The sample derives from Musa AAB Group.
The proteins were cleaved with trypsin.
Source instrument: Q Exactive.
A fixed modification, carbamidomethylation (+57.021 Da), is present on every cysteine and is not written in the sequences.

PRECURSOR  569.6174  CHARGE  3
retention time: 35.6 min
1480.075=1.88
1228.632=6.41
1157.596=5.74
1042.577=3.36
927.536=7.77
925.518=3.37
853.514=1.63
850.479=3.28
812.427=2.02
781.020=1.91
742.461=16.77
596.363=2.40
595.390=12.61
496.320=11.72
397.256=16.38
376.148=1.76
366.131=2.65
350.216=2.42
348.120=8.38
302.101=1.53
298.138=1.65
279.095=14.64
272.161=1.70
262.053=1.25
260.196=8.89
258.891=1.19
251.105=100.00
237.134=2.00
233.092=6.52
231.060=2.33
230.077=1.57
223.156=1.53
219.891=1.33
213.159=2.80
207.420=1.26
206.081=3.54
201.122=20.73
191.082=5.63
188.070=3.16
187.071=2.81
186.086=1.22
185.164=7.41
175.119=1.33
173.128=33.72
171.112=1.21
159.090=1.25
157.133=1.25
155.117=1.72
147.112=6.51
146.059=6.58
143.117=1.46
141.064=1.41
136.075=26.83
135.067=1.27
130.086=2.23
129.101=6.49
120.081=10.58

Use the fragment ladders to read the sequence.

Precursor: m/z 569.6174; charge: 3+; neutral mass: 1705.830 Da.

The y series goes from the C-terminus, and its starting value is water plus a proton (19.018):
y1 147.112: +128.094 = K
y2 260.196: +113.084 = L/I
y3 397.256: +137.060 = H
y4 496.320: +99.064 = V
y5 595.390: +99.070 = V
y6 742.461: +147.071 = F
y8 927.536: +185.075 = tentatively A + N, or G + Q, order unknown
y9 1042.577: +115.041 = D
y10 1157.596: +115.019 = D
y11 1228.632: +71.036 = A
MH+ minus the last y ion: 478.21 = a stretch that the mass alone does not identify

Reading from the N-terminal end, the b series starts at a proton (1.007):
b2 279.095: +278.088 = tentatively D + Y, or M + M(+15.99), order unknown
b3 366.131: +87.036 = S

The complement of y 1228.632 lies 113.08 from b 366.131: L/I

What the steps support is [278.088]SLADD[185.075]FVVHLK; they leave the rest open. L stands for leucine or isoleucine, which have the same mass.

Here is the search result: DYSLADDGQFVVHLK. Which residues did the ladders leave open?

278.088 Da is DY, whose residues add up to 278.090.
185.075 Da is GQ, whose residues add up to 185.080.
Peptide mass: 1705.831 Da (calculated).

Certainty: secure
Peaks accounted for: 120.08 is F immonium, 129.10 is y_1-H2O, 130.09 is y_1-NH3, 136.08 is Y immonium, 147.11 is y_1, 173.13 is SL-CO internal, 186.09 is GQ internal, 187.07 is AD internal, 201.12 is SL internal, 231.06 is DD internal, 237.13 is VH internal, 251.11 is a_2, 260.20 is y_2, 272.16 is SLA internal, 279.10 is b_2, 348.12 is b_3-H2O, 350.22 is VHL internal, 366.13 is b_3, 397.26 is y_3, 496.32 is y_4, 595.39 is y_5, 742.46 is y_6, 927.54 is y_8, 1042.58 is y_9, 1157.60 is y_10, 1228.63 is y_11